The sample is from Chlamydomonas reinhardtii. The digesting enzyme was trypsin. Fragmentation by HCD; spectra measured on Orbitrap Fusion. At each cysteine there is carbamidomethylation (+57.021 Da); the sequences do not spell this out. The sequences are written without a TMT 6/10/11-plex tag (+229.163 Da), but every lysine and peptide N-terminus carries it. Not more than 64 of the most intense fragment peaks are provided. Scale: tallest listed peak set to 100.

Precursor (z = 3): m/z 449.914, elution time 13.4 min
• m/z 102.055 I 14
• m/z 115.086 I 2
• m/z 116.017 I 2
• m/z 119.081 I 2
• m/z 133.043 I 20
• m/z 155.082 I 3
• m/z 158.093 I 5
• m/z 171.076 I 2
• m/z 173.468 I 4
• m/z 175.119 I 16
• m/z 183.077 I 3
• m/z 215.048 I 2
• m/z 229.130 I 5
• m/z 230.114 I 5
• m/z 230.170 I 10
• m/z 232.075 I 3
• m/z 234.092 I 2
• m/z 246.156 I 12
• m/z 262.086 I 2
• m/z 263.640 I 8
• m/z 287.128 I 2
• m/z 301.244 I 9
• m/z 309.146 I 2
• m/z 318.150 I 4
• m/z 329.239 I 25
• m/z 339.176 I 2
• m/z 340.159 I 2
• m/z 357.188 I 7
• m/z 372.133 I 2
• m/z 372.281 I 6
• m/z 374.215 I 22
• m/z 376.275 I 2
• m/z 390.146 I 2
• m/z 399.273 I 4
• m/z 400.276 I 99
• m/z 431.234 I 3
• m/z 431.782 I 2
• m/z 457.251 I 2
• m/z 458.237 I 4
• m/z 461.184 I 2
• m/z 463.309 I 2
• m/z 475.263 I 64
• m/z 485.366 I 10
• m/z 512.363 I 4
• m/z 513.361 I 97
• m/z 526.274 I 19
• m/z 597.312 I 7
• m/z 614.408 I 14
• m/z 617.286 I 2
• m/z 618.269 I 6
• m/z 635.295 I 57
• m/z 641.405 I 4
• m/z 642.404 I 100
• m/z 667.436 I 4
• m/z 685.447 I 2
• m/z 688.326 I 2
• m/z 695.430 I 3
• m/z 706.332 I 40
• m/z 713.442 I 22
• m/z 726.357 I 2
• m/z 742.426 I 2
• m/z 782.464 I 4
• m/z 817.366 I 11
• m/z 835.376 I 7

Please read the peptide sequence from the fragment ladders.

The neutral mass of the precursor (m/z 449.914, 3+) is 1346.720 Da.

y ladder, read from the C-terminal end, beginning with water plus a proton (19.018):
y1 175.119: +156.101 = R
y2 246.156: +71.037 = A
y3 374.215: +128.059 = Q
y4 475.263: +101.048 = T
y5 635.295: +160.032 = C(+57.02)
y6 706.332: +71.037 = A
y7 835.376: +129.044 = E
Going from the last y ion to the whole peptide (MH+): 512.35 = residues left unassigned

Beginning at a proton (1.007), read the b ions from the N-terminus:
b1 329.239: +328.232 = V with the terminal +229.16
b2 400.276: +71.037 = A
b3 513.361: +113.085 = L/I
b4 642.404: +129.043 = E
b5 713.442: +71.038 = A

Peptide: VALEACTQAR | calculated mass: 1346.718 Da. These steps cannot tell L from I.

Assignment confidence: 99%
Matched peaks:
mz,ion
642.40,b4
400.28,b2
513.36,b3
475.26,y4
635.30,y5
706.33,y6
329.24,b1
713.44,b5
374.22,y3
133.04,Imm-C(cam)
175.12,y1
102.06,Imm-E
614.41,a4
246.16,y2
817.37,y7-18
485.37,a3
230.17,whole tag
301.24,a1
357.19,y3-17
835.38,y7
372.28,a2
618.27,y5-17
229.13,y2-17
158.09,y1-17
230.11,internal TQ
458.24,y4-17
318.15,y5^2+
695.43,b5-18
232.08,internal AC
685.45,a5
617.29,y5-18
457.25,y4-18
309.15,y5-18^2+
390.15,internal CTQ
262.09,internal CT
234.09,internal CT-28
688.33,y6-18
461.18,internal ACTQ
372.13,internal CTQ-18